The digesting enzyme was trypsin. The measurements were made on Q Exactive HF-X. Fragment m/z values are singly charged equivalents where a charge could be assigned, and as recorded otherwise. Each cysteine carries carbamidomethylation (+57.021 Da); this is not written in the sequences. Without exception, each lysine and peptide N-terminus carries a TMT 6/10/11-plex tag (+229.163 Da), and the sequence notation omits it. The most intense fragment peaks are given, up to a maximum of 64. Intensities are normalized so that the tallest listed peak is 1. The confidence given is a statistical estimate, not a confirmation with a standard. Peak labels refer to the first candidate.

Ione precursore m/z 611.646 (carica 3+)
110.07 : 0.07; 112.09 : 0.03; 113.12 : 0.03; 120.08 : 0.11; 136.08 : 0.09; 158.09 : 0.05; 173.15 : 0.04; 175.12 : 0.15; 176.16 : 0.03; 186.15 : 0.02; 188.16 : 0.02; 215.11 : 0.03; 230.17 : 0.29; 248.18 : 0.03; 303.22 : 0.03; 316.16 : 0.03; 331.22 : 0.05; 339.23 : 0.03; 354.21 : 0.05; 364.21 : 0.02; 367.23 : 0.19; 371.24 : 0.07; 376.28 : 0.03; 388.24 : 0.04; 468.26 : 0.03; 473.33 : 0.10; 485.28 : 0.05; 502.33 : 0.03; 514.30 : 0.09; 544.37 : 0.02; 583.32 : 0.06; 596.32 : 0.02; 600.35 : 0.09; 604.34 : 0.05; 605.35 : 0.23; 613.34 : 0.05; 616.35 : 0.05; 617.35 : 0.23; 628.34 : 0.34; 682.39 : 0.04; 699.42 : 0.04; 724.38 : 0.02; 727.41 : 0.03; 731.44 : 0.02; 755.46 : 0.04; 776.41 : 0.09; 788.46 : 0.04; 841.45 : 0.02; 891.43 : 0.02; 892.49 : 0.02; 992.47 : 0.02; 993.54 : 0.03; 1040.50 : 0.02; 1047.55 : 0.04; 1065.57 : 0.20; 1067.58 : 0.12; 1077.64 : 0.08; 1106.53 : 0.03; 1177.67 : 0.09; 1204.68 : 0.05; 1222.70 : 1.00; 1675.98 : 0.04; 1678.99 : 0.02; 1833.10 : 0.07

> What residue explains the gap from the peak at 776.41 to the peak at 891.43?
The gap amounts to 115.02; the matching residue is aspartate (D) at residue mass 115.03.

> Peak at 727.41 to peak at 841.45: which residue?
The gap equals 114.04 and corresponds to asparagine (N), which has a residue mass of 114.04.

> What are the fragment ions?
175.12 = y1, 371.24 = y3, 485.28 = y4, 613.34 = y5, 776.41 = y6, 891.43 = y7, 992.47 = y8, 1106.53 = y9, 367.23 = b1, 514.30 = b2, 628.34 = b3, 727.41 = b4, 364.21 = b4²⁺, 841.45 = b5, 158.09 = y1-NH3, 354.21 = y3-NH3, 468.26 = y4-NH3, 596.32 = y5-NH3, 1040.50 = b7-NH3, 339.23 = a1, 600.35 = a3, 699.42 = a4, 110.07 = imm(H), 112.09 = imm(R-NH3), 120.08 = imm(F), 136.08 = imm(Y), 230.17 = intact tag

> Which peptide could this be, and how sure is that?
HFNVNTDYQNPVR, 99%

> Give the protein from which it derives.
Tudor domain-containing protein 3 (TDRD3, Q9H7E2), residues 474 to 486.

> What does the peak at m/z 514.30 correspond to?
m/z 514.30 is identified as b2, representing the first 2 residues (HF), charge 1+.

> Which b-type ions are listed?
b1, b2, b3, b4 and b5.

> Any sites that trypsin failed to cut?
No.